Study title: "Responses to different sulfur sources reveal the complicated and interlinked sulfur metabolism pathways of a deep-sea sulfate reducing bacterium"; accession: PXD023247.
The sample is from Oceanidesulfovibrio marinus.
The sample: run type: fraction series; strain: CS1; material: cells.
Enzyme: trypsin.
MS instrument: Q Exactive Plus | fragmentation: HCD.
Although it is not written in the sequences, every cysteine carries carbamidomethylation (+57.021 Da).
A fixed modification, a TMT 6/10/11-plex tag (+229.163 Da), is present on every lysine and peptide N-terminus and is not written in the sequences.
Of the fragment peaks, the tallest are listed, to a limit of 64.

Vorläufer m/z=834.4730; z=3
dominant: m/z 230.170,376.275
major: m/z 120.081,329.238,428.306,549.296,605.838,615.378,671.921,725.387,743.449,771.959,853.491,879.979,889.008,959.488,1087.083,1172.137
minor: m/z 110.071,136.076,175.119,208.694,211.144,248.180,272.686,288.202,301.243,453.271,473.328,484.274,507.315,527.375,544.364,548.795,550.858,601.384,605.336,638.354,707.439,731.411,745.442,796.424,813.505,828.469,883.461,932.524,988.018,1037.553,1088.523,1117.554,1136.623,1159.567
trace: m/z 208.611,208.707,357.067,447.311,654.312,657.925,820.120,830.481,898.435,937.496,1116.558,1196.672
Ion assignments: y1 +K = 376.275, y2 +M = 507.315, y3 +M = 638.354, y4 +S = 725.387, y5 +A = 796.424, y6 +Y = 959.488, y7 +E = 1088.523, y8 +A = 1159.567, y11++ +KEL = 879.979, y12++ +D = 937.496, y13++ +T = 988.018, y14++ +V = 1037.553, y15++ +V = 1087.083, b1 +V = 329.238, b2 +V = 428.306, b3 +V = 527.375, b5 +TD = 743.449, b6++ +K = 550.858, b7++ +E = 615.378, b8++ +L = 671.921, b9++ +A = 707.439, b10++ +E = 771.959, b11++ +Y = 853.491, b12++ +A = 889.008, b13++ +S = 932.524, a1 = 301.243, p-H2O+++ = 828.469, immonium Y = 136.076, intact tag = 230.170
Peptide matches: {"VVVTDKELAEYASMMK": "almost certain, 99%"}
Mods: only the fixed ones
Elemental formula: C103[13C]12H192N21[15N]3O32S2
Theoretical neutral mass: 2500.3890 Da
Mass error: +3.3 ppm
Explained intensity: 62%
Bond coverage: 15 of 15
Protein's organism: Oceanidesulfovibrio marinus
Neutral mass: 2500.397 Da
Order taken from the database: none